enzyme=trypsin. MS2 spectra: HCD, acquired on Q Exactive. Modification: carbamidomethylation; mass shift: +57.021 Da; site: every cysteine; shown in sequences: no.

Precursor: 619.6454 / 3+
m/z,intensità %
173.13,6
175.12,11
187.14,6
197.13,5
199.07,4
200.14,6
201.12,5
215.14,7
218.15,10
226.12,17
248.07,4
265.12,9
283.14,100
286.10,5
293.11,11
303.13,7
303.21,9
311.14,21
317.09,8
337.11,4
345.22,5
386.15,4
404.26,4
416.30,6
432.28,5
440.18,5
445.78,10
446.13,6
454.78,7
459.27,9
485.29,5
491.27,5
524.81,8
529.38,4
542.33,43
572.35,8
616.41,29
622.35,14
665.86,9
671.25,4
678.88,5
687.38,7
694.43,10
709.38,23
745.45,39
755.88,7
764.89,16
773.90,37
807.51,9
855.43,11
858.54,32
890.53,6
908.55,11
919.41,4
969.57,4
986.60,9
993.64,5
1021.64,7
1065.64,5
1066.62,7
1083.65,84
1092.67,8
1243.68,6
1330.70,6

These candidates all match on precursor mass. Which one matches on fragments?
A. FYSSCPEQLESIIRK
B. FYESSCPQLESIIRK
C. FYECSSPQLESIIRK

B, which is FYESSCPQLESIIRK. Series b and y, matched ions: 10 for A, 18 for B and 14 for C.

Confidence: confident, 99%
Ions assigned: 303.21 (y2); 416.30 (y3); 529.38 (y4); 616.41 (y5); 745.45 (y6); 858.54 (y7); 986.60 (y8); 1083.65 (y9); 542.33 (y9++); 1243.68 (y10); 622.35 (y10++); 1330.70 (y11); 665.86 (y11++); 709.38 (y12++); 773.90 (y13++); 855.43 (y14++); 311.14 (b2); 440.18 (b3); 200.14 (y3-NH3++); 969.57 (y8-NH3); 485.29 (y8-NH3++); 1065.64 (y9-H2O); 1066.62 (y9-NH3); 764.89 (y13-H2O++); 283.14 (a2); 173.13 (internal SI-CO); 201.12 (internal SI); 226.12 (internal PQ); 248.07 (internal SC); 265.12 (internal YE-CO); 293.11 (internal YE); 386.15 (internal CPQ)